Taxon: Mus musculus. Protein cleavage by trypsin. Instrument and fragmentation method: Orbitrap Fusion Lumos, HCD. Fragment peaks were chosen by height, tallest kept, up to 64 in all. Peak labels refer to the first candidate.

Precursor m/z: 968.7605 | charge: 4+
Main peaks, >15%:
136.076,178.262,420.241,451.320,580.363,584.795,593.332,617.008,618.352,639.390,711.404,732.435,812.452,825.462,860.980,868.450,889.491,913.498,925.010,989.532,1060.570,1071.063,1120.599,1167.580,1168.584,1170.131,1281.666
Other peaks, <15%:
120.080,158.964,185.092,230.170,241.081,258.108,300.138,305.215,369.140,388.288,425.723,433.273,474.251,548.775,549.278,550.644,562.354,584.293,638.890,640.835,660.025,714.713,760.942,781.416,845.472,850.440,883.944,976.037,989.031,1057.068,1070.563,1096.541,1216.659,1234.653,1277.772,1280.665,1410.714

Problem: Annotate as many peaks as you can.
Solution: imm. F (120.080), imm. Y (136.076), int(GEA) (258.108), whole tag (305.215), b1 (420.241), y1 (451.320), y2-H2O (562.354), y2 (580.363), b6++ (639.390), y3 (711.404), b7++ (732.435), b8++ (760.942), y4 (812.452), b9++ (825.462), b5 (845.472), b10++ (860.980), b11++ (889.491), y5 (913.498), b12++ (925.010), b13++ (989.532), y6 (1060.570), b14++ (1071.063), b15++ (1120.599), y19-H2O++ (1167.580), b16++ (1170.131), y8 (1216.659), b17++ (1234.653), b6 (1277.772)

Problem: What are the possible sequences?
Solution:
#1 [+304.2071]-DPTNIK[+304.2071]WGEAGAEYVVESTGVFTTMEK[+304.2071] (confidence 99%)

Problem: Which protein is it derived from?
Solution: Glyceraldehyde-3-phosphate dehydrogenase (Gapdh, P16858), residues 79 to 105; number of other genes with the same peptide: 2.

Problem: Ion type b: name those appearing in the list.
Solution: b1, b5, b6, b7, b8, b9, b10, b11, b12, b13, b14, b15, b16 and b17.